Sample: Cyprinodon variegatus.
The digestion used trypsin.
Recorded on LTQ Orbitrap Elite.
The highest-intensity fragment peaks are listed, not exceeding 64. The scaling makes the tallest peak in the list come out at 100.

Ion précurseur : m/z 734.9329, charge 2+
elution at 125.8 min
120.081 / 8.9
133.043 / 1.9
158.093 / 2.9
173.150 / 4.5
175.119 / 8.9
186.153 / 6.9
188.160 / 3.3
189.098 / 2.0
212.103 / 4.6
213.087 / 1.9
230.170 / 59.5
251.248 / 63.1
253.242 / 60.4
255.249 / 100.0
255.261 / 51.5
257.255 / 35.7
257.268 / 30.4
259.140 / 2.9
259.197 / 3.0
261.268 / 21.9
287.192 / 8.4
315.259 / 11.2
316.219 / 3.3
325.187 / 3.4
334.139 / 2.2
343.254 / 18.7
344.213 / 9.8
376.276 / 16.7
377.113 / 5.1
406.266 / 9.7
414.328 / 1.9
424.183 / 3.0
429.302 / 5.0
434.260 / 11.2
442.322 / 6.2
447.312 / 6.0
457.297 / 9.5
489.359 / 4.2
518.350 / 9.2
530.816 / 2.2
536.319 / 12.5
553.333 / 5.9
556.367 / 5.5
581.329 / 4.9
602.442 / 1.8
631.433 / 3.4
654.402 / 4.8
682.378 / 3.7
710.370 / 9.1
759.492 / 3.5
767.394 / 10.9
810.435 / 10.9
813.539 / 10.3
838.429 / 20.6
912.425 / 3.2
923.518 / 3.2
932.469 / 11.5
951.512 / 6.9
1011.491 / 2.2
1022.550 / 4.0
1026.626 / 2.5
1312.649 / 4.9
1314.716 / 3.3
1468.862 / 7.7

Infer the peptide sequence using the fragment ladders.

The precursor at m/z 734.9329 with charge 2+ has a neutral mass of 1467.851 Da.

Reading the y ions from the C-terminus, with water plus a proton (19.018) as the start:
y1 376.276: +357.258 = K(+229.16)
y2 447.312: +71.036 = A
y3 518.350: +71.038 = A
y4 631.433: +113.083 = L/I
y ion 759.492: +128.059 = a gap that fits Q, or A + G (order open)
Last y ion to MH+: 709.37 = a gap of unknown composition

b fragments, read from the N-terminus, starting with one proton (1.007):
b1 287.192: +286.185 = G with the terminal +229.16
b2 434.260: +147.068 = F
b3 581.329: +147.069 = F
b4 710.370: +129.041 = E
b5 767.394: +57.024 = G
b6 838.429: +71.035 = A
b7 951.512: +113.083 = L/I
b8 1022.550: +71.038 = A
Delta (MH+ - H2O - last b): 428.30 = a gap that fits A + K(+229.16) (order open)

Calculated mass 1467.849 Da; matched peptide [TMT6plex]-GFFEGAIAAK[TMT6plex]. These steps cannot tell L from I.

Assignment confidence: very strong, 99%
Annotated peaks:
imm F 120.08
whole tag 230.17
a1 259.20
b1 287.19
y1 376.28
a2 406.27
y2-H2O 429.30
b2 434.26
y2 447.31
y3 518.35
a3 553.33
b3 581.33
y4 631.43
a4 682.38
b4 710.37
y6 759.49
b5 767.39
a6 810.44
b6 838.43
a7 923.52
b7 951.51
b8 1022.55
precursor 1468.86